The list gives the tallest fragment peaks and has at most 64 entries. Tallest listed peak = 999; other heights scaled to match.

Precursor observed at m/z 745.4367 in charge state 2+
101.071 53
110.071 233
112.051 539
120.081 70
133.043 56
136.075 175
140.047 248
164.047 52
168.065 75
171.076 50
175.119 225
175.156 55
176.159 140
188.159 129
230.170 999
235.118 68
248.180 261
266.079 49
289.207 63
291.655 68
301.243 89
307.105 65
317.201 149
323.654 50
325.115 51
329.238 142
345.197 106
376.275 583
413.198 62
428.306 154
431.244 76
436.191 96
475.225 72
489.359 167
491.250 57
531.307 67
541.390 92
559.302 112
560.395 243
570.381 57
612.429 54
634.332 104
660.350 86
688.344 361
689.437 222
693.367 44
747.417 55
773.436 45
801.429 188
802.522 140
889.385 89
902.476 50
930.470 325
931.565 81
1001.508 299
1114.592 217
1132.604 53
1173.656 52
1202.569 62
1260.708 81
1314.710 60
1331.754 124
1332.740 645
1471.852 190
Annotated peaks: y1 at 376.275, y2 at 489.359, y3 at 560.395, y4 at 689.437, y5 at 802.522, y6 at 931.565, y8 at 1173.656, b1 at 317.201, b2 at 431.244, b3 at 559.302, b4 at 688.344, b5 at 801.429, b6 at 930.470, b7 at 1001.508, b8 at 1114.592, a1 at 289.207, a3 at 531.307, a4 at 660.350, a5 at 773.436, a6 at 902.476, imm. Q at 101.071, intact tag at 230.170
Likeliest peptide: (+229.16)-SNQEIEAIK(+229.16) - 0.99
Mods: a TMT 6/10/11-plex tag on the N-terminus and a TMT 6/10/11-plex tag on K9
Formula: C59[13C]8H114N14[15N]2O21
Explained intensity: 47%
Protein: Annexin (NEMVEDRAFT_v1g195888, A7T6G0)

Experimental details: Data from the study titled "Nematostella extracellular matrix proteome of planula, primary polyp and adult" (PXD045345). This one is from Nematostella vectensis. Conditions of this sample: material: decellularized mesoglea (extracellular matrix). The enzyme used for digestion was trypsin. Acquisition instrument: Q Exactive.